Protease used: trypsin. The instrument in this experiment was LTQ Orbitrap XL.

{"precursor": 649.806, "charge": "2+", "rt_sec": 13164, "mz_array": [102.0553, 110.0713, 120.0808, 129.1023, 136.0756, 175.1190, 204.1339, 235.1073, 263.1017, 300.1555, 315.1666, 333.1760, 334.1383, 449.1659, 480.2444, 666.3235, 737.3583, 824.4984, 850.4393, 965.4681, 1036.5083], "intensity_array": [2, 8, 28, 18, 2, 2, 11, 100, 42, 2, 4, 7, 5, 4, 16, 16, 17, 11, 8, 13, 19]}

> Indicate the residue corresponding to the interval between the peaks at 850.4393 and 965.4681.
The observed gap, 115.0288, agrees with the residue mass of aspartate (D), 115.0269.

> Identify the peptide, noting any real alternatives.
* DFADLAWFEGK	almost certain

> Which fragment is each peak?
204.1339 y2 | 333.1760 y3 | 480.2444 y4 | 666.3235 y5 | 737.3583 y6 | 850.4393 y7 | 965.4681 y8 | 1036.5083 y9 | 263.1017 b2 | 334.1383 b3 | 449.1659 b4 | 129.1023 y1-H2O | 315.1666 y3-H2O | 235.1073 a2 | 300.1555 internal-ADL | 102.0553 Imm-E | 120.0808 Imm-F

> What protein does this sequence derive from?
Phytase-like protein (PP_4914, Q88DB3), residues 242 to 252.